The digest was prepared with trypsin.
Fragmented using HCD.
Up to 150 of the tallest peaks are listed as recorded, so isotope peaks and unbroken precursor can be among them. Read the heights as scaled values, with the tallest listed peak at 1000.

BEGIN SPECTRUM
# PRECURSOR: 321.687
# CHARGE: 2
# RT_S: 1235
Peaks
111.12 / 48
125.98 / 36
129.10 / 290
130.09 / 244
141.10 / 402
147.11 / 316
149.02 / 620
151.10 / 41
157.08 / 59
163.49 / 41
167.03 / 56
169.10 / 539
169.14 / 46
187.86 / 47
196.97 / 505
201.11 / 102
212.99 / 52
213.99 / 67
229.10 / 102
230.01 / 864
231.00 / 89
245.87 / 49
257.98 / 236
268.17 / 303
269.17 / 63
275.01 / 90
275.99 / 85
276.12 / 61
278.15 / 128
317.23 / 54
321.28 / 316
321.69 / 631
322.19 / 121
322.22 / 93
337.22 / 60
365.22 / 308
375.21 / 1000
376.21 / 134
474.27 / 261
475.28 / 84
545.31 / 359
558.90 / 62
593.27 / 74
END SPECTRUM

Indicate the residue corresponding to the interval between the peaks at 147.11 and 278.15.
The difference is 131.04, which corresponds to methionine (M), residue mass 131.04.

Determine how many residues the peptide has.
Number of residues: 6.

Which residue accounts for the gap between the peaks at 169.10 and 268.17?
Delta = 99.07; match: valine (V) (residue mass 99.07).

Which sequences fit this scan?
PAVPMK, probability 99%

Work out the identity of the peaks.
y3 (375.21), p++ (321.69), b2 (169.10), a2 (141.10), y5 (545.31), y1 (147.11), b4 (365.22), b3 (268.17), y1-H2O (129.10), y4 (474.27), y1-NH3 (130.09), y3 M+1 (376.21), y2 (278.15), p++ M+1 (322.19), internal PM-CO (201.11), internal PM (229.10), y4 M+1 (475.28), b3 M+1 (269.17), a4 (337.22)

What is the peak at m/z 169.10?
m/z 169.10 is labelled b2, which refers to the first 2 residues (PA), charge 1+.